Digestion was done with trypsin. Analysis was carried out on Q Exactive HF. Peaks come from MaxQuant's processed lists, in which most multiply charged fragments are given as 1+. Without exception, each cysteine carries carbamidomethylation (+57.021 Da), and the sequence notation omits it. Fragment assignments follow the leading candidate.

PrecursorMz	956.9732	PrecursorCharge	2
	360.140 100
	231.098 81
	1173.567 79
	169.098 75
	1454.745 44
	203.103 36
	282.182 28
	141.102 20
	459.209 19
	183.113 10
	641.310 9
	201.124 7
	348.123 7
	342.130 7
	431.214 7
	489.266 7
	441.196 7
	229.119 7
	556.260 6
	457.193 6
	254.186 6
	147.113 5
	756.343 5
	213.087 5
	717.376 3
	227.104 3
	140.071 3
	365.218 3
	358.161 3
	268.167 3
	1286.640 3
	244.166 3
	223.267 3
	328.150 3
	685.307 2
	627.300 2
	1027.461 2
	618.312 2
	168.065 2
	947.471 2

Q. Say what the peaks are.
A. internal PA-28 = 141.10, y1 = 147.11, internal PA = 169.10, y2-17 = 201.12, a2 = 203.10, b2-18 = 213.09, internal PE = 227.10, internal EV = 229.12, b2 = 231.10, internal VPA = 268.17, internal PAI = 282.18, internal PET = 328.15, b3-18 = 342.13, internal EEV = 358.16, b3 = 360.14, a4 = 431.21, b4-18 = 441.20, internal PETE = 457.19, b4 = 459.21, y5 = 489.27, b5 = 556.26, y6 = 618.31, b6 = 627.30, internal PETEVE = 685.31, y7 = 717.38, y9 = 947.47, y11 = 1173.57, y12 = 1286.64, y14 = 1454.75

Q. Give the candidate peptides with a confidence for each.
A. TEEVPAIPETEVEAEAAK (confidence 99%)

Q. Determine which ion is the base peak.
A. The peak at m/z 360.140 is assigned to b3, which represents the first 3 residues (TEE), charge 1+.